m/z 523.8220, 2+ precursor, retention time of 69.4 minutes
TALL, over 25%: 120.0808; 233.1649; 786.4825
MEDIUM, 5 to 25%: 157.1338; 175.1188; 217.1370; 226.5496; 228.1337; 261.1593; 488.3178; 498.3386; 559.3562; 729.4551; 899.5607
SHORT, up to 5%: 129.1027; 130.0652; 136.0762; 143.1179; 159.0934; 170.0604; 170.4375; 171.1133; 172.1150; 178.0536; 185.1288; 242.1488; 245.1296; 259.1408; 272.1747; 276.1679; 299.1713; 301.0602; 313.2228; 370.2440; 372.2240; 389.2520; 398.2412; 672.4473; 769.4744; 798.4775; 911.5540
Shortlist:
1) FLGGIAVITR	50%
2) FLGGLAVITR	50%
Peak identities under the best match:
immonium F: 120.0808
int(LG-CO): 143.1179
int(IA-CO): 157.1338
int(LG): 171.1133
y1: 175.1188
int(IA): 185.1288
int(LGG): 228.1337
a2: 233.1649
int(GIA): 242.1488
y2-NH3: 259.1408
b2: 261.1593
y2: 276.1679
int(GGIA): 299.1713
y3-NH3: 372.2240
y3: 389.2520
y4: 488.3178
y5: 559.3562
y6: 672.4473
y7: 729.4551
y8: 786.4825
y9: 899.5607

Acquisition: The sample analysed here came from Fomitopsis pinicola. For digestion, trypsin was used. MS used: Orbitrap Exploris 480.